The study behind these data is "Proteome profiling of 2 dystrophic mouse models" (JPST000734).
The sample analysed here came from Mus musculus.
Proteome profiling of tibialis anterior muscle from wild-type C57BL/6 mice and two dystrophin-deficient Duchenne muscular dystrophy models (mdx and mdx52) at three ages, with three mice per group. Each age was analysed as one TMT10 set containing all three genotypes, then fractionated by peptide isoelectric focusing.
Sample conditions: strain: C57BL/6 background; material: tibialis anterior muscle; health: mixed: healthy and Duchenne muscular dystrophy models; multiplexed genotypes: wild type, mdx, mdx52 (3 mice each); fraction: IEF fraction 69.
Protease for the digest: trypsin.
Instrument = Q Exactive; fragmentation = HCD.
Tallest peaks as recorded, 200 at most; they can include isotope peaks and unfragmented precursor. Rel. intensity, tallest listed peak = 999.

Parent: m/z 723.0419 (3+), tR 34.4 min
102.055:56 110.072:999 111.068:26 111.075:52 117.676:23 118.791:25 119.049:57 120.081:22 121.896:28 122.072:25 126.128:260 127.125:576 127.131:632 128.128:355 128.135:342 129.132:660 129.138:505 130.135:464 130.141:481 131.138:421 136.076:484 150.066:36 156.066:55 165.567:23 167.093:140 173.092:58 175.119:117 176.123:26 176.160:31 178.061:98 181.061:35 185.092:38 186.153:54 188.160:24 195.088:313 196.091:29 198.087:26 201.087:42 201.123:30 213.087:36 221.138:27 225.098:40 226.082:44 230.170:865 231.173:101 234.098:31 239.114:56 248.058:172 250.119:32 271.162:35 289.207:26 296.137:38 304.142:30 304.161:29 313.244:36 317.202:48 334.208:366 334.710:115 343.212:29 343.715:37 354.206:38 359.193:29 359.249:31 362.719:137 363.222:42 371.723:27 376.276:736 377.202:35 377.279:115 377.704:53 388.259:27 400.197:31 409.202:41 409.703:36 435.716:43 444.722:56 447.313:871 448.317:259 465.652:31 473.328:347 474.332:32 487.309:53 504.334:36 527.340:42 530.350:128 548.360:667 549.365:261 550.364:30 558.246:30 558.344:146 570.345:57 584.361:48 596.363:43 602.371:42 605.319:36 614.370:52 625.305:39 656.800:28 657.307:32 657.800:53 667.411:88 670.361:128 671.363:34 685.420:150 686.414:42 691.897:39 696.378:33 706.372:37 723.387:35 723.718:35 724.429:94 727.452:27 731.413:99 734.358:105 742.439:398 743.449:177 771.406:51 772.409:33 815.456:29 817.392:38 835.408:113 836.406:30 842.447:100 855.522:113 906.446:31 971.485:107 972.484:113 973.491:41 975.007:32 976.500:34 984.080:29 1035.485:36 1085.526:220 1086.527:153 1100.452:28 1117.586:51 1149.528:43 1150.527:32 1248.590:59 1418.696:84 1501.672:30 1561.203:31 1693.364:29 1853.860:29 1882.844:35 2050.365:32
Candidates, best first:
- [TMT6plex]-M[Oxidation]K[Succinyl]ETAENYLGHTAK[TMT6plex], 0.90
Modifications: a TMT 6/10/11-plex tag on the N-terminus, oxidation on M1, succinylation on K2 and a TMT 6/10/11-plex tag on K14 | Chemical formula: C88[13C]8H153N21[15N]2O31S | Calculated mass: 2166.1033 Da | Mass error: +0.3 ppm | Share of listed intensity explained: 81% | Protein: Stress-70 protein, mitochondrial (Hspa9, P38647) | Location: 174-187
Ion assignments: imm(E) at 102.055, imm(H) at 110.072, imm(H)+i at 111.075, tag reporter at 126.128, tag reporter at 127.125, tag reporter at 127.131, tag reporter at 128.128, tag reporter at 128.135, tag reporter at 129.132, tag reporter at 129.138, tag reporter at 130.135, tag reporter at 130.141, tag reporter at 131.138, imm(Y) at 136.076, int(GH-28) at 167.093, int(TA) at 173.092, int(GH) at 195.088, int(GH)+i at 196.091, int(AE) at 201.087, intact tag at 230.170, intact tag+i at 231.173, int(HT) at 239.114, int(GHT) at 296.137, y4-18(2+) at 334.208, y4-18(2+)+i at 334.710, y4(2+) at 343.212, y1-17 at 359.249, y5-18(2+) at 362.719, y5-18(2+)+i at 363.222, y5(2+) at 371.723, y1 at 376.276, b1 at 377.202, y1+i at 377.279, b4-18(2+) at 409.202, b4-18(2+)+i at 409.703, b5-18(2+) at 444.722, y2 at 447.313, y2+i at 448.317, y3-18 at 530.350, y3 at 548.360, y3+i at 549.365, y3+2i at 550.364, b2 at 605.319, b8(2+) at 656.800, b8(2+)+i at 657.307, y4-18 at 667.411, b3-64 at 670.361, b3-64+i at 671.363, y4 at 685.420, a3 at 706.372, b3 at 734.358, y5 at 742.439, y5+i at 743.449, b4-64 at 771.406, b4-64+i at 772.409, b4-18 at 817.392, b4 at 835.408, b4+i at 836.406, b5-64 at 842.447, y6 at 855.522, b5 at 906.446, b6-64 at 971.485, b6-64+i at 972.484, b6-64+2i at 973.491, b6 at 1035.485, b7-64 at 1085.526, b7-64+i at 1086.527, b7 at 1149.528, b7+i at 1150.527, b8-64 at 1248.590, b10-64 at 1418.696